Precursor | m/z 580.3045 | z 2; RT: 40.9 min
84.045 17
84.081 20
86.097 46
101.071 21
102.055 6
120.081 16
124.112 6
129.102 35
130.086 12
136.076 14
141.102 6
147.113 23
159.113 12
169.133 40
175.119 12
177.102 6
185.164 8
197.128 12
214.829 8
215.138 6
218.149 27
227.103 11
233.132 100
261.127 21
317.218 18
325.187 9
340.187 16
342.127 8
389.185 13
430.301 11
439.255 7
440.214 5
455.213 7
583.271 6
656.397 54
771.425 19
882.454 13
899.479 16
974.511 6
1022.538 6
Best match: M(ox)LQDPEIVAK
Confidence: 0.99
Modifications: oxidation on M1
Formula: C50H86N12O17S
Intensity explained: 78%
Cleavages seen: 7 of 9
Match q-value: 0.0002
Order taken from the database: M1-L2, P5-E6
What each peak is:
84.045 17 E-H2O immonium
84.081 20 K-NH3 immonium
86.097 46 L/I immonium
101.071 21 Q immonium
102.055 6 E immonium
120.081 16 unknown
124.112 6 unknown
129.102 35 y1-H2O
130.086 12 y1-NH3
136.076 14 unknown
141.102 6 unknown
147.113 23 y1
159.113 12 unknown
169.133 40 unknown
175.119 12 unknown
177.102 6 unknown
185.164 8 unknown
197.128 12 b2-CH4SO
214.829 8 unknown
215.138 6 unknown
218.149 27 y2
227.103 11 int(PE)
233.132 100 a2
261.127 21 b2
317.218 18 y3
325.187 9 b3-CH4SO
340.187 16 int(PEI)
342.127 8 int(DPE)
389.185 13 b3
430.301 11 y4
439.255 7 int(PEIV)
440.214 5 b4-CH4SO
455.213 7 int(DPEI)
583.271 6 unknown
656.397 54 y6
771.425 19 y7
882.454 13 y8-NH3
899.479 16 y8
974.511 6 unknown
1022.538 6 unknown

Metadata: The study isolates and characterises a virophage (PgVV-14T) that co-infects the alga Phaeocystis globosa together with the giant virus PgV-14T. Proteomics was done on purified viral particles, a virophage-only lysate, and infected versus control cells at early, middle and late infection (4, 6 and 8 h). Recorded for this sample: method: Q Exactive HF. Enzyme: trypsin. Fragmentation used: HCD.